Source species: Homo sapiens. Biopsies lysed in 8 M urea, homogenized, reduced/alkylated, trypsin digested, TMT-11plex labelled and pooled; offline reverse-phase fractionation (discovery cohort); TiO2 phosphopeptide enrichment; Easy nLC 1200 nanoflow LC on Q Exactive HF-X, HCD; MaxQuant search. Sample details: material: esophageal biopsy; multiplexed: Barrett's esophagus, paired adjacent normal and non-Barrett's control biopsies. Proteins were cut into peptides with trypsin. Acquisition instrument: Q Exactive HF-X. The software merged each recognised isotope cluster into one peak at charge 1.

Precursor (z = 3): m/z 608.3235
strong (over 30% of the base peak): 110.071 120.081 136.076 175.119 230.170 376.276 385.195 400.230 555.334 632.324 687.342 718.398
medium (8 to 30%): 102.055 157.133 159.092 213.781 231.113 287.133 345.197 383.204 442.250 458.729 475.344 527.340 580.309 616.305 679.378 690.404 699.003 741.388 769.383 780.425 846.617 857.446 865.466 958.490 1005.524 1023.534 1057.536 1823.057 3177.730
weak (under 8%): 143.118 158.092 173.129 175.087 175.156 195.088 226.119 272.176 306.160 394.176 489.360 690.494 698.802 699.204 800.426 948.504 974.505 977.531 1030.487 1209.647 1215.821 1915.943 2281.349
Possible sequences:
  [TMT6plex]-DPIYFTGLASEPGAR: 0.99
PTMs: a TMT 6/10/11-plex tag on the N-terminus; Elemental formula: C80[13C]4H128N19[15N]O25; Calculated mass: 1821.9464 Da; Precursor mass error: +1.2 ppm; Explained intensity: 53%; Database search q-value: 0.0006; Protein match: Sortilin (SORT1, Q99523); Position in protein: 565-579; Taxon: Homo sapiens
Matched peaks: 120.081 [imm. F], 230.170 [cleaved tag], 718.398 [b4+], 136.076 [imm. Y], 555.334 [b3+], 400.230 [y4+], 175.119 [y1+], 687.342 [y7+], 383.204 [y4-NH3+], 616.305 [y6+], 345.197 [b1+], 857.446 [y9+], 1023.534 [b7+], 527.340 [a3+], 690.404 [a4+], 102.055 [imm. E], 865.466 [b5+], 442.250 [b2+], 958.490 [y10+], 1005.524 [b7-H2O+], 800.426 [y8+], 948.504 [b6-H2O+], 158.092 [y1-NH3+], 226.119 [internal PGA]